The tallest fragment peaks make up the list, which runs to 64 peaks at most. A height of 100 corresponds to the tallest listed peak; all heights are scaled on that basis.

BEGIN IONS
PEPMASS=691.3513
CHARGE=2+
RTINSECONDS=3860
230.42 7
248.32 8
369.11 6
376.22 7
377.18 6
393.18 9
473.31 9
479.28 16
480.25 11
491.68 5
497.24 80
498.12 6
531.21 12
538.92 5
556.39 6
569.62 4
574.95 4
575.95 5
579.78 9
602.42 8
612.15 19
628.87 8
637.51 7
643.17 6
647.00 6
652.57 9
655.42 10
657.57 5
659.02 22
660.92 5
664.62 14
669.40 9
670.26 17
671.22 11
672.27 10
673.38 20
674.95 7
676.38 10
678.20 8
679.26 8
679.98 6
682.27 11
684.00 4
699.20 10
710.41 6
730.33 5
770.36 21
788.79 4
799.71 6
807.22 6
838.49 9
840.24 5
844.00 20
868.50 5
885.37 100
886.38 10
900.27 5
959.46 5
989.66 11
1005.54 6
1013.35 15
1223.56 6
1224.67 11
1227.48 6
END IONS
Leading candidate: [TMT6plex]-YYVN[Deamidated]DQPPR
Conf.: high
Elemental formula: C60[13C]4H93N14[15N]O19
Theoretical neutral mass: 1380.6877 Da
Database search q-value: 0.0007
Protein match: Long chain acyl-CoA synthetase 7 (PAPYR_5786, A0ABQ8UL13)
Organism: Paratrimastix pyriformis
Neutral mass: 1380.688 Da
Order not shown by the fragments: P7-R9
Interpreted peaks: 369.11 (y3+) | 393.18 (b1+) | 497.24 (y4+) | 498.12 (y4+ M+1) | 556.39 (b2+) | 612.15 (y5+) | 637.51 (b3-H2O+) | 655.42 (b3+) | 682.27 (precursor-H2O++) | 710.41 (y6-NH3+) | 770.36 (b4+) | 868.50 (b5-NH3+) | 885.37 (b5+) | 886.38 (b5+ M+1) | 989.66 (y8+) | 1013.35 (b6+)

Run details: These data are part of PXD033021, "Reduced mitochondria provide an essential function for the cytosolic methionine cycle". The specimen is from Paratrimastix pyriformis. The sample: material: cells; tmt channels: differential centrifugation subcellular fractions (LOPIT). enzyme=trypsin. Acquired on Orbitrap Fusion with CID. Fragments were measured at unit resolution, so match them within 0.5 m/z.